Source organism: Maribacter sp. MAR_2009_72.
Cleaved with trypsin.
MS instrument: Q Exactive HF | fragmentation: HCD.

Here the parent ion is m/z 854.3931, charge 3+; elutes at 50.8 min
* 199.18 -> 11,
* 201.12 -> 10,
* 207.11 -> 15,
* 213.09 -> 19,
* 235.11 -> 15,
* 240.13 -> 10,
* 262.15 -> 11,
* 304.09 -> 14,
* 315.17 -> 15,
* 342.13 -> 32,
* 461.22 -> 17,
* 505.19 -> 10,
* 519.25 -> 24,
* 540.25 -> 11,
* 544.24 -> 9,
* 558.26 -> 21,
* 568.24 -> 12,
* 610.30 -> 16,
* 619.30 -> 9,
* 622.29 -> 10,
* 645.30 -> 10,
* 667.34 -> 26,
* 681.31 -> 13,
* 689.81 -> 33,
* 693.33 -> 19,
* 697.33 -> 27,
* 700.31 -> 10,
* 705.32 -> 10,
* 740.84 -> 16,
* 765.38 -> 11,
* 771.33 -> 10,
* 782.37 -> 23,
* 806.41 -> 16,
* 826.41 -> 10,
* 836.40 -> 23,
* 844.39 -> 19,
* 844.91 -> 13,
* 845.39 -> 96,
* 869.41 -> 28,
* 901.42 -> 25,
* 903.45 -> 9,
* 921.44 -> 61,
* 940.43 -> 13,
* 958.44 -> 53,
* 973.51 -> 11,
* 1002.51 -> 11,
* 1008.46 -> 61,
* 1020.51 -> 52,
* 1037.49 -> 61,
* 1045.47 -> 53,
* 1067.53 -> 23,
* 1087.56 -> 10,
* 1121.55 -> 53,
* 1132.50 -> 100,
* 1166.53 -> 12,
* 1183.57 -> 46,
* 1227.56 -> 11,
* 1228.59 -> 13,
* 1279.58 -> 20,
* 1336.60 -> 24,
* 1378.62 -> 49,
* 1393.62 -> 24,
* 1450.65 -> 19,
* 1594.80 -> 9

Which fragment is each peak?
- 262.15: y4²⁺
- 667.34: y6 +GS
- 782.37: y7 +N(deam)
- 869.41: y8 +S
- 940.43: y9 +A
- 1037.49: y10 +P
- 519.25: y10²⁺
- 1166.53: y11 +E
- 1378.62: y13 +PD
- 689.81: y13²⁺
- 771.33: y14²⁺ +Y
- 622.29: b7
- 693.33: b8 +A
- 806.41: b9 +I
- 921.44: b10 +D
- 461.22: b10²⁺
- 1020.51: b11 +V
- 1183.57: b12 +Y
- 903.45: b10-H2O
- 1002.51: b11-H2O
- 342.13: internal PDE
- 505.19: internal YPDE

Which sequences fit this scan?
EGHIGGAAIDVYPDEPASN(deam)GSFQTK
Estimated probability: 0.98
Close rivals: none

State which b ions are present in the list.
b7, b8, b9, b10, b11 and b12.

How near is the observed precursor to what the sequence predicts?
The m/z calculates to 854.3979, so the error is -5.6 ppm.